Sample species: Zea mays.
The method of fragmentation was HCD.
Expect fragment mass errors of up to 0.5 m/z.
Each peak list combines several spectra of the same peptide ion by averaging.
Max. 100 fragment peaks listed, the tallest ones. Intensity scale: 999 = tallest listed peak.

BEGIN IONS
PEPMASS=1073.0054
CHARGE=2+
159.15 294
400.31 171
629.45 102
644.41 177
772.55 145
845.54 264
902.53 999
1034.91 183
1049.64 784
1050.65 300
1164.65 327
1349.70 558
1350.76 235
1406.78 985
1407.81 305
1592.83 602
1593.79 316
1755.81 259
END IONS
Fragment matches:
902.53: y8
1406.78: y12
1049.64: y9
1592.83: y14
1349.70: y11
1593.79: y14 iso1
1407.81: y12 iso1
1050.65: y9 iso1
159.15: imm. W
845.54: y7
1755.81: y15
1350.76: y11 iso1
400.31: y3-17
Sequence: IYLYGEGWNFGEVAENQR
Assignment confidence: good
Other contenders: nothing close
Modified residues: none; Calculated mass: 2143.9963 Da; Intensity explained: 87%; Cleavages seen: 7 of 17; Order not fixed by the main ion series: I1-L3, G5-E6, W8-N9, E12-R18